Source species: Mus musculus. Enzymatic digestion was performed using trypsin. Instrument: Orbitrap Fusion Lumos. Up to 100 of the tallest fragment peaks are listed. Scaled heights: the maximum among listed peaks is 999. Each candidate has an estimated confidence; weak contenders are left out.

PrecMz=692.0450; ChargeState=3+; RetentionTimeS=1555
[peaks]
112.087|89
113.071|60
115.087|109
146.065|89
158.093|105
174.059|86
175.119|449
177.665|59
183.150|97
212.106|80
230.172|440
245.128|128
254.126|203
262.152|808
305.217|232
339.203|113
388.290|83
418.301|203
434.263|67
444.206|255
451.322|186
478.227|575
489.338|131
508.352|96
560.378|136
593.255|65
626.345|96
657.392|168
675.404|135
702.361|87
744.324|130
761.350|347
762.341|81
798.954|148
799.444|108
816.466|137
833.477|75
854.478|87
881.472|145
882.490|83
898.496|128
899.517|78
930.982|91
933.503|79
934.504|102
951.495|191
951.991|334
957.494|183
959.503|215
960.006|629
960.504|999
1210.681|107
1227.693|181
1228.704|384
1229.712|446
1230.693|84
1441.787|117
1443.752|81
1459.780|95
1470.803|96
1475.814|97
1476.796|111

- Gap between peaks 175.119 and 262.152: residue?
  They sit 87.033 apart, and that matches serine (S) (residue mass 87.032).

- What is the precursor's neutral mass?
  Take the m/z, subtract 1.00728, multiply what remains by 3, and you get 2073.113 Da.

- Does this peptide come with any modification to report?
  Yes, the peptide carries acetylation on the N-terminus and a TMTpro tag on K8.

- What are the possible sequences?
  (+42.01)-MNRPIQVK(+304.21)PADSESR
P(correct): 99%

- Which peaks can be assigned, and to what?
  112.087 (R-NH3 immonium), 146.065 (a1), 158.093 (y1-NH3), 174.059 (b1), 175.119 (y1), 245.128 (y2-NH3), 262.152 (y2), 305.217 (whole tag), 339.203 (internal PIQ), 444.206 (b3), 478.227 (y4), 593.255 (y5), 657.392 (b8(2+)), 744.324 (y7-NH3), 761.350 (y7), 798.954 (b11(2+)), 881.472 (b7)

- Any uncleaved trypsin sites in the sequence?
  The peptide contains none.

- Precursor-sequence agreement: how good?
  The computed m/z is 692.0393; the error is therefore +8.2 ppm.

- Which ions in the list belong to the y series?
  y1, y2, y4, y5 and y7.